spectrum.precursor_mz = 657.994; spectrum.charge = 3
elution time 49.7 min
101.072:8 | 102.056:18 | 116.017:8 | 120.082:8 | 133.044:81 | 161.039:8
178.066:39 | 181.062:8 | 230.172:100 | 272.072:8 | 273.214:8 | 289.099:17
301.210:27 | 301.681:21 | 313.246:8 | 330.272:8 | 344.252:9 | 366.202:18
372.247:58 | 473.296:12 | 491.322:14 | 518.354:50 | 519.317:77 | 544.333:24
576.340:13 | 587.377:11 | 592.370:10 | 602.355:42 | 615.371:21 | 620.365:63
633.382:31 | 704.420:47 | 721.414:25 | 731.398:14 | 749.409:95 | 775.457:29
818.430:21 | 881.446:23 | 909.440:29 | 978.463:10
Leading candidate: (+229.16)-AAFTEC(+57.02)C(+57.02)QAADK(+229.16)AA
P(correct): 0.99
Modifications: a TMT 6/10/11-plex tag on the N-terminus, carbamidomethylation on C6, carbamidomethylation on C7 and a TMT 6/10/11-plex tag on K12
Theoretical neutral mass: 1970.9596 Da
Share of listed intensity explained: 84%
Backbone bonds with an ion: 10 of 13
Protein match: Albumin (ALB, P02768)
Residues: 187-200
Neutral mass: 1970.960 Da
Order not shown by the fragments: C7-Q8, K12-A14
Fragment assignments: y(3) 518.35; y(4) 633.38; y(5) 704.42; y(6) 775.46; b(1) 301.21; b(2) 372.25; b(3) 519.32; b(4) 620.37; b(5) 749.41; b(6) 909.44; y(4)-H2O 615.37; b(4)-H2O 602.36; b(5)-H2O 731.40; a(1) 273.21; a(2) 344.25; a(3) 491.32; a(4) 592.37; a(5) 721.41; a(6) 881.45; C(+57.02)Q internal 289.10; DK(+229.16) internal 473.30; ADK(+229.16) internal 544.33; immonium Q 101.07; immonium E 102.06; immonium F 120.08; immonium C(cam) 133.04; tag ion 230.17

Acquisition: Species listed for the study: Homo sapiens and Rattus norvegicus. Enzymatic digestion was performed using trypsin. Run on Orbitrap Fusion Lumos, fragmented with HCD.